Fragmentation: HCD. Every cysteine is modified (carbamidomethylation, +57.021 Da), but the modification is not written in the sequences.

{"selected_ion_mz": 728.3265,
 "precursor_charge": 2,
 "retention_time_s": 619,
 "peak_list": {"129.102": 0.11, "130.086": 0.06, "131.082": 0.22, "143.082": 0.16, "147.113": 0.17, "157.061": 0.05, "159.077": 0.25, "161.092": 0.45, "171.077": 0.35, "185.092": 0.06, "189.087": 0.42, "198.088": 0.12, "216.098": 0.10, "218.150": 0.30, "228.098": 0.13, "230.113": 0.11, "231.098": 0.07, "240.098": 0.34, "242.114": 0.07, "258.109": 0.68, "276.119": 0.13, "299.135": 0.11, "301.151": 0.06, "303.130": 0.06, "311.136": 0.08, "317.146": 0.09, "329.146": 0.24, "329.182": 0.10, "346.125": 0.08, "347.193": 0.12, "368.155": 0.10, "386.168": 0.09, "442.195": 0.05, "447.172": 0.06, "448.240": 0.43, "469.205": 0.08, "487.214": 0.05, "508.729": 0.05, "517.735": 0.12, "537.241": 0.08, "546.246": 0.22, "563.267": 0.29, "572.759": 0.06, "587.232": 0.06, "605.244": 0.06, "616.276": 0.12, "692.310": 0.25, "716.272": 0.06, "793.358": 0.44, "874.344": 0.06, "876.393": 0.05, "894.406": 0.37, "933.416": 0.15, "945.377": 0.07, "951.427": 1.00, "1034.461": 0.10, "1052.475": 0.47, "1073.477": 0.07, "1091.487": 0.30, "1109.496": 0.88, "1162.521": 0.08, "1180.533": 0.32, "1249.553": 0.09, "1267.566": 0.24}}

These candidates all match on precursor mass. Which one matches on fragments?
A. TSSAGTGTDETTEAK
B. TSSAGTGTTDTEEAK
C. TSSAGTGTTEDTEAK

It is C, TSSAGTGTTEDTEAK. The b and y ions that match come to 13 for A, 13 for B and 15 for C.

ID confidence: very high
Labelled peaks: y9 at 951.427 | y11 at 1109.496 | b3-H2O at 258.109 | y10 at 1052.475 | a2 at 161.092 | y7 at 793.358 | y4 at 448.240 | b2 at 189.087 | y8 at 894.406 | b2-H2O at 171.077 | y12 at 1180.533 | y2 at 218.150 | y11-H2O at 1091.487 | y5 at 563.267 | y6 at 692.310 | SA internal at 159.077 | y13 at 1267.566 | b4-H2O at 329.146 | SA-CO internal at 131.082 | y5-NH3 at 546.246 | y1 at 147.113 | y9-H2O at 933.416 | b3 at 276.119 | SAG-H2O internal at 198.088 | y3 at 347.193 | y10-H2O^2 at 517.735 | AGT internal at 230.113 | y1-H2O at 129.102 | SAG internal at 216.098 | y3-H2O at 329.182 | y10-H2O at 1034.461 | y13-H2O at 1249.553 | b5-H2O at 386.168 | SAGT internal at 317.146 | TED internal at 346.125 | y12-H2O at 1162.521 | TE internal at 231.098 | TTED internal at 447.172 | y1-NH3 at 130.086 | SSAG internal at 303.130 | y8-H2O at 876.393 | b6-H2O at 487.214